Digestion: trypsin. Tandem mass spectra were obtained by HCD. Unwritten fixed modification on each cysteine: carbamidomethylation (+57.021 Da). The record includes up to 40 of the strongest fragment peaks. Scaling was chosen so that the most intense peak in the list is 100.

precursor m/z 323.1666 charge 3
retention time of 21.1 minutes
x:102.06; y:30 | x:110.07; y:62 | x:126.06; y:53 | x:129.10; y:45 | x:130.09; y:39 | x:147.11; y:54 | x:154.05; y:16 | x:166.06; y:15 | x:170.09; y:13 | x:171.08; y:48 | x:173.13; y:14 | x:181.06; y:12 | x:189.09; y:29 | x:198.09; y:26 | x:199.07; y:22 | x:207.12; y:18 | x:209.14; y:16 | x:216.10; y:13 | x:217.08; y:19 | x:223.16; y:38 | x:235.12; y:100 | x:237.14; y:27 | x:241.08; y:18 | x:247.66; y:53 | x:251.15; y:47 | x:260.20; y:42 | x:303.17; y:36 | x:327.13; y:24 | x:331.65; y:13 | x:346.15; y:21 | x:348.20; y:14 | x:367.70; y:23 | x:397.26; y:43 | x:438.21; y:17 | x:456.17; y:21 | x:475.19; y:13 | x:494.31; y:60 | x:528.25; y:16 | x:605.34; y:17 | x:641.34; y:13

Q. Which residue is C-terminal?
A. Residue: lysine (K).

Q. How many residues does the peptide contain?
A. Peptide length = 8 residues.

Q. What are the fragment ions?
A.
* 147.11 = y1 +K
* 260.20 = y2 +I
* 397.26 = y3 +H
* 494.31 = y4 +P
* 247.66 = y4²⁺
* 216.10 = b2 +QS
* 129.10 = y1-H2O
* 130.09 = y1-NH3
* 605.34 = y5-H2O
* 303.17 = y5-H2O²⁺
* 367.70 = y6-H2O²⁺
* 198.09 = b2-H2O
* 199.07 = b2-NH3
* 327.13 = b3-H2O
* 456.17 = b4-H2O
* 189.09 = int SE-CO
* 207.12 = int PH-CO
* 217.08 = int SE
* 223.16 = int HI-CO
* 235.12 = int PH
* 251.15 = int HI
* 348.20 = int PHI
* 102.06 = imm. E
* 110.07 = imm. H

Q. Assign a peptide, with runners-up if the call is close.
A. QSEEPHIK (99%)

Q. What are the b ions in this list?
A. b2.

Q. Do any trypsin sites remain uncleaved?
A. No, none.

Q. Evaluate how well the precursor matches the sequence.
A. Calculated m/z: 323.1663; error: +0.9 ppm.